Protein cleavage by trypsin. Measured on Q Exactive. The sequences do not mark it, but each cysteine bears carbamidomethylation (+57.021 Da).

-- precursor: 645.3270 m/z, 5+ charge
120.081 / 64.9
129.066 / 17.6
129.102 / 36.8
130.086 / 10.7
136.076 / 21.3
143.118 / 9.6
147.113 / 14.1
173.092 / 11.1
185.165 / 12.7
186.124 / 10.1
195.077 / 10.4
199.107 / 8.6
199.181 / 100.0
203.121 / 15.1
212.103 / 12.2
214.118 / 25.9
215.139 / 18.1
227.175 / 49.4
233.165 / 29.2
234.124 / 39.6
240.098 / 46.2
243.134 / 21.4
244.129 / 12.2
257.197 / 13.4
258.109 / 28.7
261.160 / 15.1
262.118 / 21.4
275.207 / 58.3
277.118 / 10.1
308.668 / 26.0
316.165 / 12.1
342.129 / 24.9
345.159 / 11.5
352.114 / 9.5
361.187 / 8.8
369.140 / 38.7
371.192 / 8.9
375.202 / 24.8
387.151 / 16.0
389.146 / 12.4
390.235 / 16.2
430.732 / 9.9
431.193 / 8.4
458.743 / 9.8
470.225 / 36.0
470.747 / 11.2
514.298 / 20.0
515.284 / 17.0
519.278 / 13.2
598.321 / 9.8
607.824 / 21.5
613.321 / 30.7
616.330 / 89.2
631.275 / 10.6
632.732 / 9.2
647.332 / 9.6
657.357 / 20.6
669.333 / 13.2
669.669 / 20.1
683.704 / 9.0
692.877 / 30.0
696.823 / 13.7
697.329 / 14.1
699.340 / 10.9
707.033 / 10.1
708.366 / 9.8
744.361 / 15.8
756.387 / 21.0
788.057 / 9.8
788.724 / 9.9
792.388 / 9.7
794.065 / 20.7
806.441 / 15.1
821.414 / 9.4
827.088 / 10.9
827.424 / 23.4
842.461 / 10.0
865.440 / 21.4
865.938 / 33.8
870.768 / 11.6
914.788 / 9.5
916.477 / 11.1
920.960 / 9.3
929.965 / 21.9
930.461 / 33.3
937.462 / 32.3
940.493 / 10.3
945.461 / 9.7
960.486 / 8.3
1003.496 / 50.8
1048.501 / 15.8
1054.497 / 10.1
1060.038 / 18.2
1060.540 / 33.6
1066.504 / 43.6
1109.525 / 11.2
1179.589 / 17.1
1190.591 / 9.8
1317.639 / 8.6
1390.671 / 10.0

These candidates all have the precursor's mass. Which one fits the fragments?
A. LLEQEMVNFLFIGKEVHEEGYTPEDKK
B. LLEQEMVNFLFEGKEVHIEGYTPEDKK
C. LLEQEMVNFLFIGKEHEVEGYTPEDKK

The peptide is LLEQEMVNFLFEGKEVHIEGYTPEDKK (B). The b and y ions that match come to 20 for A, 23 for B and 20 for C.

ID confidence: very strong
Interpreted peaks: {"a2": 199.181, "y5": 616.330, "imm F": 120.081, "y2": 275.207, "y17++": 1003.496, "b2": 227.175, "internal EQ-H2O": 240.098, "y9": 1066.504, "internal NF-CO": 234.124, "internal EQE-H2O": 369.140, "y1-H2O": 129.102, "internal PEDK": 470.225, "y15++ isotope": 865.938, "y18++ isotope": 1060.540, "y16++ isotope": 930.461, "y8": 937.462, "b5": 613.321, "internal FL-CO": 233.165, "internal EQ": 258.109, "y5++": 308.668, "internal VN": 214.118, "internal PED": 342.129, "internal NFL": 375.202, "y21+++ isotope": 827.424, "y16++": 929.965, "internal LE": 243.134, "internal NF": 262.118, "y15++": 865.440, "imm Y": 136.076, "y20+++": 794.065, "y17+++ isotope": 669.669, "y18++": 1060.038, "internal LE-CO": 215.139, "y10": 1179.589, "y3": 390.235, "internal EQE": 387.151, "b6": 744.361, "y9-H2O": 1048.501, "internal FL": 261.160, "y1": 147.113, "y2-H2O": 257.197, "y4": 519.278, "y17+++": 669.333, "internal QEM": 389.146, "internal DK": 244.129, "y22+++": 870.768, "internal MVN": 345.159, "y21+++": 827.088, "y1-NH3": 130.086, "internal FE": 277.118, "y18+++": 707.033, "internal GK": 186.124, "y20++": 1190.591, "y12++": 708.366, "y5-H2O": 598.321, "y16-H2O++": 920.960, "internal LEQ": 371.192, "internal VNF": 361.187, "internal TP": 199.107}